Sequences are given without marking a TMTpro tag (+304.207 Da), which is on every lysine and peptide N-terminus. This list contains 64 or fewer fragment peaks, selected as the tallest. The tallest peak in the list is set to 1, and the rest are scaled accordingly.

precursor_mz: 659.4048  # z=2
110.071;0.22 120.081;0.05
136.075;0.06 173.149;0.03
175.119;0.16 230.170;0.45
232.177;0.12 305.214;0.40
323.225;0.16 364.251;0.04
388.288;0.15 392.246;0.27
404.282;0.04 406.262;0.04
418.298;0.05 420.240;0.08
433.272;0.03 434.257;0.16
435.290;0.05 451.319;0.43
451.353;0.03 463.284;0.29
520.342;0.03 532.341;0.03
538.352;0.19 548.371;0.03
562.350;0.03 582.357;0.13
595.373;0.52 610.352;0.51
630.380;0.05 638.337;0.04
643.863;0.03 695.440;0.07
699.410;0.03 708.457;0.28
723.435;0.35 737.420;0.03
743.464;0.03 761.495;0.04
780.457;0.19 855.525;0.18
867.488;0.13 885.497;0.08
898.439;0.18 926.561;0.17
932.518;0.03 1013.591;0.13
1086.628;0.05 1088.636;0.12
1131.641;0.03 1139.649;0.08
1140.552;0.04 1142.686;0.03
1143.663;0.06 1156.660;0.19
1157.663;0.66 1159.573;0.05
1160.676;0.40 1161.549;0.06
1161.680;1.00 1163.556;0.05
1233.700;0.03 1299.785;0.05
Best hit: SAFLGSK
Reliability: 0.99
Modifications: only the fixed ones
Monoisotopic mass: 1316.7949 Da
Precursor mass error: +0.1 ppm
Bonds covered: 6 of 6
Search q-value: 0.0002
From protein: CD177 antigen (Cd177, Q8R2S8)
Protein positions: 637-643
Precursor neutral mass: 1316.795 Da
Residues the ladder does not order: none
Explained peaks: imm(F) (120.081), whole tag (305.214), a1 (364.251), b1 (392.246), a2 (435.290), y1 (451.319), b2 (463.284), y2-H2O (520.342), y2 (538.352), a3 (582.357), y3 (595.373), b3 (610.352), a4 (695.440), y4 (708.457), b4 (723.435), b5 (780.457), y5 (855.525), b6 (867.488), y6 (926.561)

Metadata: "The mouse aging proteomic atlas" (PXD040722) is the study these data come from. Sampled organism(s): Mus musculus. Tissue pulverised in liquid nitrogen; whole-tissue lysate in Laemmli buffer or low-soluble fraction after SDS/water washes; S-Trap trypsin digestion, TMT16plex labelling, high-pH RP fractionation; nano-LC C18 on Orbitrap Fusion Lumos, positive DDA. Conditions of this sample: strain: C57BL/6J; genotype: wild type; mixed in run: ages 6, 15, 24 and 30 months. The protease here was trypsin. Run on Orbitrap Fusion Lumos.